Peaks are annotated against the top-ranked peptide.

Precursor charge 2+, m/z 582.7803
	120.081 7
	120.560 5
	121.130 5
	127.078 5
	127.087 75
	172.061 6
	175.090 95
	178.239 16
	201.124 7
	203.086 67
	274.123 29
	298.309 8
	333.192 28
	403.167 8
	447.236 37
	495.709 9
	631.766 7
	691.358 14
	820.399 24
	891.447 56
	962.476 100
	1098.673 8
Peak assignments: 175.090 [a2], 203.086 [b2], 274.123 [b3], 333.192 [y2], 403.167 [internal-MAAE], 447.236 [y3], 691.358 [y5], 820.399 [y6], 891.447 [y7], 962.476 [y8]
Likeliest peptide: AMAAEMINWK, confident
PTMs: none
Elemental formula: C51H81N13O14S2
Error: -0.6 ppm
Intensity explained: 74%
Organism: Trichoplusia ni
Observed mass: 1163.546 Da
Order not shown by the fragments: A1-M2, M6-I7, W9-K10

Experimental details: The study's record names Spodoptera frugiperda and Trichoplusia ni. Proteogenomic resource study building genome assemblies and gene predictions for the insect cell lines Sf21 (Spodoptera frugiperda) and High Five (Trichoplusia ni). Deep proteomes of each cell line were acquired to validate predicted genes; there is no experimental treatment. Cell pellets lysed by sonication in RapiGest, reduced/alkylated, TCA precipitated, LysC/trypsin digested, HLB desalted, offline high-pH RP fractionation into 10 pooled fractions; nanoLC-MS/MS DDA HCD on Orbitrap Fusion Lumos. Experimental condition: strain: High Five; material: cells; extract: tryptic peptides, high pH reversed-phase prefractionated; method: MaxQuant Andromeda peak list, HCD FTMS. The proteins underwent trypsin digestion. These are deconvoluted peaks, so an ion of higher charge, the precursor included, can appear at its 1+ m/z.